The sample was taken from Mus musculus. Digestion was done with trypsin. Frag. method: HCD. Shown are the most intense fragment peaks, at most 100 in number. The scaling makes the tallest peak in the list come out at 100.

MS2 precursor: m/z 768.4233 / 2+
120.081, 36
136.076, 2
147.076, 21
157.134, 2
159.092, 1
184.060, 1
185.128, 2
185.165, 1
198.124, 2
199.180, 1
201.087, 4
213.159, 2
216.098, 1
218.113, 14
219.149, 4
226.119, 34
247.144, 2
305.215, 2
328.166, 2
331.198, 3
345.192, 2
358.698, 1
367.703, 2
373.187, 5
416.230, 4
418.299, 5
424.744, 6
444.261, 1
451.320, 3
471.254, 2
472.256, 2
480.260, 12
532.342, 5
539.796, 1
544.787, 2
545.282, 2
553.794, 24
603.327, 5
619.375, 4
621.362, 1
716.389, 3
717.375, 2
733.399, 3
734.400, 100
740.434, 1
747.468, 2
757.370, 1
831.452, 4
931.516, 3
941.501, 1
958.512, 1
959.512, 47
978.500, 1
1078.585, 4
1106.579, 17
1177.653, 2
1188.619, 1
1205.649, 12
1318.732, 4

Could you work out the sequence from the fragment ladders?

Taking the precursor at m/z 768.4233 with its charge of 2+, we get a neutral mass of 1534.832 Da.

y ladder, read from the C-terminal end, beginning with water plus a proton (19.018):
y1 147.076: +128.058 = Q
y2 218.113: +71.037 = A
y3 331.198: +113.085 = L/I
Difference between MH+ and the last y ion: 1204.64 = residues left unassigned

b series from the N-terminal end, starting value H+ (1.007):
b1 418.299: +417.292 = L/I with the terminal +304.21
b2 532.342: +114.043 = N
b3 619.375: +87.033 = S
b4 734.400: +115.025 = D
b5 831.452: +97.052 = P
b6 959.512: +128.060 = Q
b7 1106.579: +147.067 = F
b8 1205.649: +99.070 = V
b9 1318.732: +113.083 = L/I
Between the last b ion and the whole peptide (MH+ - H2O): 199.10 = possibly A + Q

Answer: the peptide is (+304.21)-LNSDPQFVLAQ, with calculated mass 1534.832 Da. Caveat: nothing in these steps tells L from I.

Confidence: 99%
Annotated peaks:
imm. F	120.081
y(1)+	147.076
int LA-CO	157.134
int LA	185.128
int VL-CO	185.165
int PQ-CO	198.124
y(2)-NH3+	201.087
int VL	213.159
y(2)+	218.113
int FV-CO	219.149
int PQ	226.119
int FV	247.144
tag ion	305.215
y(3)+	331.198
int PQF	373.187
b(1)+	418.299
int PQFV	472.256
b(2)+	532.342
b(3)+	619.375
b(4)-H2O+	716.389
b(4)-NH3+	717.375
b(4)+	734.400
b(5)+	831.452
a(6)+	931.516
b(6)-H2O+	941.501
b(6)+	959.512
a(7)+	1078.585
b(7)+	1106.579
a(8)+	1177.653
b(8)-NH3+	1188.619
b(8)+	1205.649
b(9)+	1318.732